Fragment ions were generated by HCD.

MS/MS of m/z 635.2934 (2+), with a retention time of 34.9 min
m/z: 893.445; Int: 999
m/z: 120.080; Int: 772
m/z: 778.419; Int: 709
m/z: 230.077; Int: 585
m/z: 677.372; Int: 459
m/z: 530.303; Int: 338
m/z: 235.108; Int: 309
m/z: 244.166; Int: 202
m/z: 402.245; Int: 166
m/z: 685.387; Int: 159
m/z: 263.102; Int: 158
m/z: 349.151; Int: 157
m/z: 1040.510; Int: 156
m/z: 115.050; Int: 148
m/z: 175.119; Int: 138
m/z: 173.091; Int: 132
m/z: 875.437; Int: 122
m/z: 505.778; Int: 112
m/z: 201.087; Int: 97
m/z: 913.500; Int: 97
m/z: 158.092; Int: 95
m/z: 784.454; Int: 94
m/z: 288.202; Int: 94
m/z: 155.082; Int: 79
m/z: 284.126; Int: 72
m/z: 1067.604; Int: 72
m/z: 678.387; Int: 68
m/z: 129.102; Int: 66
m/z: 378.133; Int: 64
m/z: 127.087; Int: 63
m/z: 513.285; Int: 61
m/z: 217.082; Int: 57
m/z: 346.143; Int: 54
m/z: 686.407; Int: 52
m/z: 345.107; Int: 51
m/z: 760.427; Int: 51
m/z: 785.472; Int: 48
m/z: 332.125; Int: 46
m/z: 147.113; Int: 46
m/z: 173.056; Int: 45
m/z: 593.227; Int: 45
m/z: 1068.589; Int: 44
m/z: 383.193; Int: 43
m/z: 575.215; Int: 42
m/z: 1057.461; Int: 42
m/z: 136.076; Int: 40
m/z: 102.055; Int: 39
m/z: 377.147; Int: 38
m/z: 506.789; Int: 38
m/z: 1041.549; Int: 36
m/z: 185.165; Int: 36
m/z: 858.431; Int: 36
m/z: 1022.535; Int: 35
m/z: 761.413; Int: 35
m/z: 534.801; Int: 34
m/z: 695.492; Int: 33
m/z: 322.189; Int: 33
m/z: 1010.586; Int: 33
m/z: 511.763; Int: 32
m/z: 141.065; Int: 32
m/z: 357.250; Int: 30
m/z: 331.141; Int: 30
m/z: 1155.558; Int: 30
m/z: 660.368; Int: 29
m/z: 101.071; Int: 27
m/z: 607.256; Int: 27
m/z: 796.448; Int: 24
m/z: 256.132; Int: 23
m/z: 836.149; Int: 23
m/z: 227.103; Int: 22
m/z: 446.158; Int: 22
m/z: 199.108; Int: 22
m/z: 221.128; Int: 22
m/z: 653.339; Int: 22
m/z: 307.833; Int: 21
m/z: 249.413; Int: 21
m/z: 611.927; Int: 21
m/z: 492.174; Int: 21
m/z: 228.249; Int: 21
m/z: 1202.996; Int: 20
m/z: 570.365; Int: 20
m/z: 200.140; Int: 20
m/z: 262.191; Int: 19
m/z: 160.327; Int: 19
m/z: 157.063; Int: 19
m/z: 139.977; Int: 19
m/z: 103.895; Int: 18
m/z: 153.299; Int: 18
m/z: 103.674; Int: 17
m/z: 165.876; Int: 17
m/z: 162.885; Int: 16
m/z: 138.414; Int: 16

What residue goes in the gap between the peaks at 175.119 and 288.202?
The separation is 113.083, consistent with leucine or isoleucine (L/I) at residue mass 113.084.

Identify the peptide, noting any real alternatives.
GGDFDTFQNLR (confidence 99%)

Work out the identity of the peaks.
101.071 -> Q immonium, 115.050 -> b2+, 120.080 -> F immonium, 158.092 -> y1-NH3+, 173.056 -> int. GD, 175.119 -> y1+, 217.082 -> int. DT, 230.077 -> b3+, 235.108 -> int. DF-CO, 263.102 -> int. DF, 288.202 -> y2+, 349.151 -> a4+, 377.147 -> b4+, 402.245 -> y3+, 492.174 -> b5+, 530.303 -> y4+, 575.215 -> b6-H2O+, 677.372 -> y5+, 778.419 -> y6+, 875.437 -> y7-H2O+, 893.445 -> y7+, 1040.510 -> y8+

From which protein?
Mucin-5AC (MUC5AC, P98088), residues 1599 to 1609.